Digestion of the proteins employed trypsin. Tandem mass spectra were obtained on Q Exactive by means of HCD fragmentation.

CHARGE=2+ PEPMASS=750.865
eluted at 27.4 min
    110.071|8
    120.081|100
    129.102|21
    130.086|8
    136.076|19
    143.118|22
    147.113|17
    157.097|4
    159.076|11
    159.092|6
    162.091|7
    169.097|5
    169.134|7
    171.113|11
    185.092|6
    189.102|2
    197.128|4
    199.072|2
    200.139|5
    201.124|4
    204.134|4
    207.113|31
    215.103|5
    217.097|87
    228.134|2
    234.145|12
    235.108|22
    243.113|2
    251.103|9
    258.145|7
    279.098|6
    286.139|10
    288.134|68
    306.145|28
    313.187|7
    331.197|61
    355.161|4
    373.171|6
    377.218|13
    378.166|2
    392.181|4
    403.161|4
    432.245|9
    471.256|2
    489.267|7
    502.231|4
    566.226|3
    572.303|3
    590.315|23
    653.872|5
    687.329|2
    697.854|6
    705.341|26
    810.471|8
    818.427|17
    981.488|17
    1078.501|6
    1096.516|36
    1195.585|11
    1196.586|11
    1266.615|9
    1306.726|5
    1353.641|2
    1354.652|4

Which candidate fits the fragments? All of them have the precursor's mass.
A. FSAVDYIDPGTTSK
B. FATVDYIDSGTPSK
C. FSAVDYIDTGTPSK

Answer: C
The b and y ion matches total 12 for A, 6 for B and 15 for C.

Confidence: firm, 99%
Fragment ions:
120.081 immonium F
129.102 y1-H2O
130.086 y1-NH3
136.076 immonium Y
143.118 int(AV-CO)
147.113 y1
157.097 int(PS-CO)
159.076 int(SA)
171.113 int(AV)
185.092 int(PS)
207.113 a2
215.103 int(VD)
217.097 b2-H2O
234.145 y2
235.108 b2
251.103 int(DY-CO)
258.145 int(SAV)
279.098 int(DY)
286.139 int(AVD)
288.134 b3-H2O
306.145 b3
313.187 y3-H2O
331.197 y3
373.171 int(SAVD)
378.166 int(VDY)
392.181 int(DYI)
432.245 y4
471.256 y5-H2O
489.267 y5
502.231 b5-H2O
572.303 y6-H2O
590.315 y6
687.329 y7-H2O
705.341 y7
818.427 y8
981.488 y9
1078.501 y10-H2O
1096.516 y10
1195.585 y11
1196.586 y11 M+1
1266.615 y12
1353.641 y13